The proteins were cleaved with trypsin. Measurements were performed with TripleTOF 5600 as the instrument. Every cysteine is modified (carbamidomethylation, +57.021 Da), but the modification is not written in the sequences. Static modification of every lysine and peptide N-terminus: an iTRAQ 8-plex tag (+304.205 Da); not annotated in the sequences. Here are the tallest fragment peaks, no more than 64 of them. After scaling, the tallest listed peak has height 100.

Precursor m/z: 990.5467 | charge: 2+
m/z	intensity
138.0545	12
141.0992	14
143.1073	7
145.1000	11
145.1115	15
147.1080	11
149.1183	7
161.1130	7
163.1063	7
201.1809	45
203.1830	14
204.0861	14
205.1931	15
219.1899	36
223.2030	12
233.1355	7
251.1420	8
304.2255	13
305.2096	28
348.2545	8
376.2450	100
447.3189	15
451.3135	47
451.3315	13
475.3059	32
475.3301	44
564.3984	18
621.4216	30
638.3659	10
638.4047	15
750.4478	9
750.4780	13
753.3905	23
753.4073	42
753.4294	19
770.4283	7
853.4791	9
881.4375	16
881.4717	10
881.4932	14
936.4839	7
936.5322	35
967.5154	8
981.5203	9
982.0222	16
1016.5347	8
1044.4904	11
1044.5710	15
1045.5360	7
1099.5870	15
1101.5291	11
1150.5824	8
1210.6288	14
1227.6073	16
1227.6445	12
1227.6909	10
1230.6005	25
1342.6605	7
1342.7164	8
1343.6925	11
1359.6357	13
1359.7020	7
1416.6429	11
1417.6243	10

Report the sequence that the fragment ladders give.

Neutral mass 1979.079 Da (precursor m/z 990.5467, 2+).

The y ladder begins at 19.018 (water plus a proton) and is read from the C-terminus:
y1 451.3135: +432.2957 = K(+304.21)
y2 564.3984: +113.0849 = L/I
y3 621.4216: +57.0232 = G
y4 750.4780: +129.0564 = E
y6 936.5322: +186.0542 = possibly A + D, or E + G
y7 1099.5870: +163.0548 = Y
y8 1227.6445: +128.0575 = Q
y9 1342.6605: +115.0160 = D
The gap from the last y ion to the whole peptide (MH+) is 637.43, which corresponds to a stretch that the mass alone does not identify

Take a proton (1.007) as the start and read the b series from the N-terminus:
b1 376.2450: +375.2377 = A with the terminal +304.21
b 753.4073: +377.1623 = a stretch that the mass alone does not identify
b 881.4717: +128.0644 = Q
b 1230.6005: +349.1288 = possibly W + Y
b 1359.6357: +129.0352 = E
b 1416.6429: +57.0072 = G
Gap from the last b ion to MH+ - H2O: 545.43 = a stretch that the mass alone does not identify

The complement of y 1342.6605 lies 262.19 from b 376.2450: a stretch that the mass alone does not identify

Putting the steps together: A<262.19>DQY<186.0542>EGLK. This is not a full sequence. L stands for leucine or isoleucine, which have the same mass.

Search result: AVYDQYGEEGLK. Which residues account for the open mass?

VY weighs 262.132, for the gap of 262.19.
GE weighs 186.064, for the gap of 186.0542.
Total: 1979.046 Da calculated, 1979.079 Da from the precursor.

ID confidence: 99%
Fragment assignments: {"y1": 451.3135, "y2": 564.3984, "y3": 621.4216, "y4": 750.4780, "y6": 936.5322, "y7": 1099.5870, "y8": 1227.6445, "y9": 1342.6605, "b1": 376.2450, "b4": 753.4073, "b5": 881.4717, "b8": 1230.6005, "b9": 1359.6357, "b10": 1416.6429, "y8-NH3": 1210.6288, "a1": 348.2545, "a2": 447.3189, "precursor-H2O^2": 981.5203, "precursor-NH3^2": 982.0222, "intact tag": 305.2096}